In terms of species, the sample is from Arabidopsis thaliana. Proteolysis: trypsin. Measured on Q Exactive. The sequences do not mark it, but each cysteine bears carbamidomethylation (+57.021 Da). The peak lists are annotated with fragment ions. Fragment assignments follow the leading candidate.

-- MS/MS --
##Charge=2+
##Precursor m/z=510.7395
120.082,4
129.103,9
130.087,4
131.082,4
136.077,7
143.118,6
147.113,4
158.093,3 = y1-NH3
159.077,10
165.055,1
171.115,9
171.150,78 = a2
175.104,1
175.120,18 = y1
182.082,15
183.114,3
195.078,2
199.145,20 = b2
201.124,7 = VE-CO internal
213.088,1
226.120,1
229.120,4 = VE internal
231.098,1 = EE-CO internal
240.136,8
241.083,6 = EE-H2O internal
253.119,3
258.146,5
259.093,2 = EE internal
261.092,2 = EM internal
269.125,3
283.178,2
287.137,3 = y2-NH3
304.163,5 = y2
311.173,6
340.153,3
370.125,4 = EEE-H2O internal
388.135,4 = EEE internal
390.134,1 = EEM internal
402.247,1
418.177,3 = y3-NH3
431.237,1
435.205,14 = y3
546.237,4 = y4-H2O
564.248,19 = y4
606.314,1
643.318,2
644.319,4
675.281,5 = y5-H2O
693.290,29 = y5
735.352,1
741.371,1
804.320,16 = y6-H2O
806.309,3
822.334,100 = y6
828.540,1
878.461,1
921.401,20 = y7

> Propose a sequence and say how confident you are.
VVEEEMER (99%)

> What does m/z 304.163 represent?
The annotation at m/z 304.163 is y2, which stands for the last 2 residues (ER), charge 1+.